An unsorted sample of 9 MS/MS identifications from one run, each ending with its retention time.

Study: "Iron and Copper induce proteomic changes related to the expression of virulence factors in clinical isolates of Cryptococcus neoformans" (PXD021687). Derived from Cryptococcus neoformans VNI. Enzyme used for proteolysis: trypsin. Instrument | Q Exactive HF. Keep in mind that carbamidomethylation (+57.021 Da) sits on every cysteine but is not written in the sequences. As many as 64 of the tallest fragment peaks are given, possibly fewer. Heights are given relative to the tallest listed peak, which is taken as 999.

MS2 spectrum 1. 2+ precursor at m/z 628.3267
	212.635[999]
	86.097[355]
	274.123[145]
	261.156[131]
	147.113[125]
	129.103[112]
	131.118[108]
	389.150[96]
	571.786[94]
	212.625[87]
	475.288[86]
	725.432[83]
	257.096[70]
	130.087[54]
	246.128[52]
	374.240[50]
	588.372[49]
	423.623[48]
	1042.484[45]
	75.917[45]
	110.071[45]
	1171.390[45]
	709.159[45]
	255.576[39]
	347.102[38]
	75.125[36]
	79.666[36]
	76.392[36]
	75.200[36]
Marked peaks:
86.097  Imm-L/I
110.071  Imm-H
129.103  y1-18
130.087  y1-17
147.113  y1
246.128  a2
261.156  y2
274.123  b2
347.102  int CDA
374.240  y3
389.150  b3
475.288  y4
571.786  y10^2
588.372  y5
725.432  y6
Match: ICDAAHITLNK
Chance of being right: 0.99
Runners-up: none close
Retention time: 39.5 min

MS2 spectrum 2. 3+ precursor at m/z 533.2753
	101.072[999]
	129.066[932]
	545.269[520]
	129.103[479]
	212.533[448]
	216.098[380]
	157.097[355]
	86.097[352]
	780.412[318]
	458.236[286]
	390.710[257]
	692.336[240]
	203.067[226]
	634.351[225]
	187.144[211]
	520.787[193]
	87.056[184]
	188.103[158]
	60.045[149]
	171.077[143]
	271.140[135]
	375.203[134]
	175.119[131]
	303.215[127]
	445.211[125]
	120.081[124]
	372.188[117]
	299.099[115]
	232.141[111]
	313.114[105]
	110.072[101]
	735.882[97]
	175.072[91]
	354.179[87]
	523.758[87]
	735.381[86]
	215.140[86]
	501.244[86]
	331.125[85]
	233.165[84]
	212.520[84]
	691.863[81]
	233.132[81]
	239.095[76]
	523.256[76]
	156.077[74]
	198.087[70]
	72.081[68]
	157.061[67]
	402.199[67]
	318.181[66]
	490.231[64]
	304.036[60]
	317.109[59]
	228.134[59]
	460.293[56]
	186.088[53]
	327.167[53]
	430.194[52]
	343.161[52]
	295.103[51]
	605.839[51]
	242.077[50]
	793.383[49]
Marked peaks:
60.045  Imm-S
86.097  Imm-L/I
87.056  Imm-N
101.072  a2
110.072  Imm-H
120.081  Imm-F
129.066  b2
175.072  int SD-28
175.119  y1
188.103  a3
198.087  b3-18
203.067  int SD
216.098  b3
228.134  int GGI
303.215  y2
313.114  b4-18
317.109  int SDGG
318.181  int GIF
331.125  b4
343.161  int DGGI
354.179  int NEK-18
372.188  int NEK
375.203  int GGIF
390.710  y6^2
520.787  y8^2
605.839  y10^2
634.351  y11^2
691.863  y12^2
735.381  y13^2
735.882  y13^2 13C
780.412  y6
Match: GASDGGIFIPHNEKR
Chance of being right: 0.99
Runners-up: none close
Retention time: 37.7 min

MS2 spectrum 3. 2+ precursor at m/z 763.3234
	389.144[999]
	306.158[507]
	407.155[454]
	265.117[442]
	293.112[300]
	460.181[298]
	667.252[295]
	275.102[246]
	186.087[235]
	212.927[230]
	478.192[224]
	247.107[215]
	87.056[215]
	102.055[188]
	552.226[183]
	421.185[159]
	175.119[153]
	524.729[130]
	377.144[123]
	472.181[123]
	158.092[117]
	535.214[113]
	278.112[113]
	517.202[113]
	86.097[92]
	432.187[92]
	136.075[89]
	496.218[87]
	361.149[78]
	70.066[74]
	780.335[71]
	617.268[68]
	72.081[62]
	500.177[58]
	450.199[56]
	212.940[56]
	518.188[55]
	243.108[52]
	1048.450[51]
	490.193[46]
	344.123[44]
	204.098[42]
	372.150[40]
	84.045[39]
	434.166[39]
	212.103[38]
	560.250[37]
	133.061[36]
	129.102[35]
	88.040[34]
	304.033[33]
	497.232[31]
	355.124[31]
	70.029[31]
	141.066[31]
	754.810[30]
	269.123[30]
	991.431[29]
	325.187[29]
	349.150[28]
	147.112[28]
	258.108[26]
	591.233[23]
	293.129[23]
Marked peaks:
70.066  Imm-P
84.045  Imm-E-18
86.097  Imm-L/I
87.056  Imm-N
88.040  Imm-D
102.055  a1
136.075  Imm-Y
158.092  y1-17
175.119  y1
186.087  int NA
212.103  int PN
243.108  int NAG
265.117  a2
269.123  int GPN
275.102  b2-18
278.112  int YN
293.112  b2
306.158  y2
325.187  int PNL
349.150  int YNA
389.144  b3-18
407.155  b3
421.185  y3
450.199  a4
460.181  b4-18
478.192  b4
496.218  y8^2
517.202  b5-18
518.188  b5-17
524.729  y9^2
535.214  b5
552.226  y4
560.250  y10^2
617.268  y11^2
667.252  y5
754.810  parent-17^2
780.335  y6
991.431  y8
1048.450  y9
Match: EYNAGPNLDMDMR
Chance of being right: 0.99
Runners-up: none close
Retention time: 72.7 min

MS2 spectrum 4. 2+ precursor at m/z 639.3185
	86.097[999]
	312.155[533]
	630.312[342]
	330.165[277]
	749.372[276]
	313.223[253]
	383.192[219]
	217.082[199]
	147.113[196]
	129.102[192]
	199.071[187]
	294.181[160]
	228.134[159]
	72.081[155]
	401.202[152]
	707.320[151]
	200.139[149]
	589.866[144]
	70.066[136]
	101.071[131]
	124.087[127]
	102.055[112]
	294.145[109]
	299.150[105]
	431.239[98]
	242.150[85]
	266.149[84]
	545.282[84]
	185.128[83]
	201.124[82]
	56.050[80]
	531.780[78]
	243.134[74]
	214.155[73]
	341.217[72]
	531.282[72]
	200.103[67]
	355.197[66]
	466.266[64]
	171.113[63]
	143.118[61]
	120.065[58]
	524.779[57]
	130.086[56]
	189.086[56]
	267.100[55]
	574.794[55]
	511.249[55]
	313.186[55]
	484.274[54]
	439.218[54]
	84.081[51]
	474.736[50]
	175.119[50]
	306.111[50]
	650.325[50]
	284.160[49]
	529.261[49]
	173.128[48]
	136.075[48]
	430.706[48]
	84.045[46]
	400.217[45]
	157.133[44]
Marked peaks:
84.045  Imm-E-18
84.081  Imm-K-17
86.097  Imm-L/I
101.071  Imm-Q
102.055  a1
129.102  y1-18
130.086  y1-17
147.113  y1
157.133  int LA-28
173.128  int SL-28
185.128  int LA
189.086  a2
199.071  b2-18
200.103  int AQ
201.124  int SL
217.082  b2
294.181  y2
312.155  b3-18
313.186  int LAQ
330.165  b3
383.192  b4-18
400.217  int SLAQ
401.202  b4
430.706  y7-17^2
431.239  y3
439.218  y7^2
474.736  y8^2
511.249  b5-18
529.261  b5
531.282  y9^2
531.780  y9^2 13C
545.282  y4
574.794  y10^2
630.312  parent-18^2
749.372  y6
Match: ESLAQGFNHFK
Chance of being right: 0.99
Runners-up: none close
Retention time: 53.2 min

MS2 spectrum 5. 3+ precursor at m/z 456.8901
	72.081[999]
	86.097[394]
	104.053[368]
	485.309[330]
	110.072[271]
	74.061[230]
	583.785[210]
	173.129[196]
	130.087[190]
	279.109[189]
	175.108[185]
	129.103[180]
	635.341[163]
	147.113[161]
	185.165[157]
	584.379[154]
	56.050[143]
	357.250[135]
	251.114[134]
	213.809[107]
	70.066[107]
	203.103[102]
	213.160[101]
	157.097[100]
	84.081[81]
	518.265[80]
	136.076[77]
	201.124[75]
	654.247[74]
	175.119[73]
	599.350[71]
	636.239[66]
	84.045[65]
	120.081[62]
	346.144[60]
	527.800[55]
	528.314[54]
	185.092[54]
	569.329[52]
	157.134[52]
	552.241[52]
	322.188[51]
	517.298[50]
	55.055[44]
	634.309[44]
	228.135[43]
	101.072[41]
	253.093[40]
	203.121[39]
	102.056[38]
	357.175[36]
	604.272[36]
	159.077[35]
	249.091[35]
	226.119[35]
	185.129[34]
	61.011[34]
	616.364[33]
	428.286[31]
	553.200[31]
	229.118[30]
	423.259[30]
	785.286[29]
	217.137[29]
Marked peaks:
70.066  Imm-P
72.081  Imm-V
74.061  y1^2
84.045  Imm-E-18
84.081  Imm-K-17
86.097  Imm-L/I
102.056  Imm-E
104.053  Imm-M
110.072  Imm-H
129.103  y1-18
130.087  y1-17
147.113  y1
157.097  int VG
159.077  int GT
226.119  int GAP
228.135  int VGA
253.093  b2
357.250  y3
428.286  y4
485.309  y5
553.200  b6
584.379  y6
636.239  b7-18
654.247  b7
785.286  b8
Match: DHGEGGTMVGAPLK
Chance of being right: 0.99
Runners-up: none close
Retention time: 42.0 min

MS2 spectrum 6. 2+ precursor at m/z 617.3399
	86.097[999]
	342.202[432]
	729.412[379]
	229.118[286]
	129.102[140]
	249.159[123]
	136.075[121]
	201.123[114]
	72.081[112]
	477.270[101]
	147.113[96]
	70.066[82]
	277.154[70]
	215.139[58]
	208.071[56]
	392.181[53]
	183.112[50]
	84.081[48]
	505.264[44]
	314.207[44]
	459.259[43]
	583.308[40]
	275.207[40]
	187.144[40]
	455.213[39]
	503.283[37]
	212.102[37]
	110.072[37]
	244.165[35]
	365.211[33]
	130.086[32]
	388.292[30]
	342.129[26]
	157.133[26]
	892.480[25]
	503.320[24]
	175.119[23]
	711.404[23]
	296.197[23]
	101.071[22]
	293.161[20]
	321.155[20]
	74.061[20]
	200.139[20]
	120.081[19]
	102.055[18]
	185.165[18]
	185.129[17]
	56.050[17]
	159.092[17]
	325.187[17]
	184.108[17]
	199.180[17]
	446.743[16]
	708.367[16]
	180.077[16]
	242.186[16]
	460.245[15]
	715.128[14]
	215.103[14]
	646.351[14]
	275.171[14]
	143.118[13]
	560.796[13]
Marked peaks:
70.066  Imm-P
84.081  Imm-K-17
86.097  Imm-L/I
102.055  Imm-E
129.102  y1-18
130.086  y1-17
136.075  Imm-Y
147.113  y1
201.123  a2
229.118  b2
242.186  int LK
249.159  int LY-28
275.207  y2
277.154  int LY
314.207  a3
342.129  int PED
342.202  b3
365.211  y6^2
388.292  y3
392.181  int DLY
446.743  y7^2
455.213  int PEDL
477.270  a4
503.283  y8^2
503.320  y4
505.264  b4
560.796  y9^2
583.308  int PEDLK
711.404  y6-18
729.412  y6
892.480  y7
Match: LDLYPEDLKK
Chance of being right: 0.99
Runners-up: none close
Retention time: 62.1 min

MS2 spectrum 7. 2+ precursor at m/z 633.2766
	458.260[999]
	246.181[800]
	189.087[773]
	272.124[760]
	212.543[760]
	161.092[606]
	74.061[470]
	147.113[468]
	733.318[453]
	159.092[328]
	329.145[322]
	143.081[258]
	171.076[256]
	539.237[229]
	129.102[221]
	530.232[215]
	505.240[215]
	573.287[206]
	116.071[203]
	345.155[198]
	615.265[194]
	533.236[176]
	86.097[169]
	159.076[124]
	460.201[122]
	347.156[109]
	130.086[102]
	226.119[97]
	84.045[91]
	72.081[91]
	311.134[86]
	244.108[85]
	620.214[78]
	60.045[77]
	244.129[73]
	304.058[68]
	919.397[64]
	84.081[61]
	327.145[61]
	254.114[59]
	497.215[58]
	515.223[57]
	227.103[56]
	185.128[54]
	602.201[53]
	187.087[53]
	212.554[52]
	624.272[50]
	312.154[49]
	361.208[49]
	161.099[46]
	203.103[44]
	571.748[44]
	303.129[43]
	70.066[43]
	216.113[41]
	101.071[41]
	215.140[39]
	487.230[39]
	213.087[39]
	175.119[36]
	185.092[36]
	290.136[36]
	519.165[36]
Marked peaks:
60.045  a1
70.066  Imm-P
72.081  Imm-V
74.061  Imm-T
84.081  Imm-K-17
129.102  y1-18
130.086  y1-17
147.113  y1
159.076  int TG
159.092  Imm-W
161.092  a2
171.076  b2-18
185.092  int DP-28
189.087  b2
203.103  int TT
213.087  int DP
216.113  int GW-28
244.108  int GW
246.181  y2
272.124  b3-18
290.136  b3
312.154  int PDV
327.145  int TGW-18
329.145  b4-18
345.155  int TGW
347.156  b4
361.208  y3
458.260  y4
460.201  y7^2
505.240  a5
515.223  b5-18
519.165  int GWCD
530.232  y9-18^2
533.236  b5
539.237  y9^2
573.287  y5
624.272  parent-18^2
733.318  y6
919.397  y7
Match: STTGWCDPDVK
Chance of being right: 0.99
Runners-up: none close
Retention time: 47.6 min

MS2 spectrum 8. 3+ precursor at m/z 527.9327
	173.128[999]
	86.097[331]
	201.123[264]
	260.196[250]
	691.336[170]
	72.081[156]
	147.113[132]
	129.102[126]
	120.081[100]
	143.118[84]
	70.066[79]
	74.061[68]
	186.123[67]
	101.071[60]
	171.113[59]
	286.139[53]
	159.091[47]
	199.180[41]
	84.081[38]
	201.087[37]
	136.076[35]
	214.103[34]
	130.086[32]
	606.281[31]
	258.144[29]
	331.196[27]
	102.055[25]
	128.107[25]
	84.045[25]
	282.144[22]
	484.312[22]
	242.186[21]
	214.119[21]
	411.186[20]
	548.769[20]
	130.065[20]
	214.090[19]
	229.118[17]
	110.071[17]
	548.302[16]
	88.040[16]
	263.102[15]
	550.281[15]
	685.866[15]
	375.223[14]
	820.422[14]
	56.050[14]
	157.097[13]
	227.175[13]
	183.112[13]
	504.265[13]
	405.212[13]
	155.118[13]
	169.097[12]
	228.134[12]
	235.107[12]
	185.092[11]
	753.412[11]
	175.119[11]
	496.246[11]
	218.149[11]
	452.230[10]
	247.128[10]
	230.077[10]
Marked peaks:
72.081  Imm-V
74.061  y1^2
84.045  Imm-E-18
84.081  Imm-K-17
86.097  Imm-L/I
88.040  Imm-D
102.055  Imm-E
120.081  Imm-F
129.102  y1-18
130.086  y1-17
143.118  int GL-28
147.113  y1
157.097  int VG
171.113  int GL
173.128  a2
183.112  b2-18
201.123  b2
229.118  int LD
235.107  int DF-28
242.186  y2-18
258.144  b3
260.196  y2
263.102  int DF
286.139  int GLD
375.223  y3
504.265  y4
548.769  y9^2
606.281  y10^2
691.336  y12^2
820.422  y7
Match: TVGLDFEGMKEDIK
Chance of being right: 0.99
Runners-up: none close
Retention time: 78.5 min

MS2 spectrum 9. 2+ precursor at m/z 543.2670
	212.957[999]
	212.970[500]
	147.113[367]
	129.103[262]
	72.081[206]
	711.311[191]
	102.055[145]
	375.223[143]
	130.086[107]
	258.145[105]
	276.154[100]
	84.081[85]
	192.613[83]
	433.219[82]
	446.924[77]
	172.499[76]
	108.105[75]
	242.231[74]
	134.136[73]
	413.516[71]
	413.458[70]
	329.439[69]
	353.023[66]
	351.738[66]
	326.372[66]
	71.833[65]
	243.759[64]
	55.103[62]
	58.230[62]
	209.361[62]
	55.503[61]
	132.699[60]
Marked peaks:
72.081  Imm-V
84.081  Imm-K-17
102.055  Imm-E
129.103  y1-18
130.086  y1-17
147.113  y1
258.145  y2-18
276.154  y2
375.223  y3
433.219  b3
711.311  b5
Match: RFEYDVEK
Chance of being right: 0.98
Runners-up: none close
Retention time: 34.2 min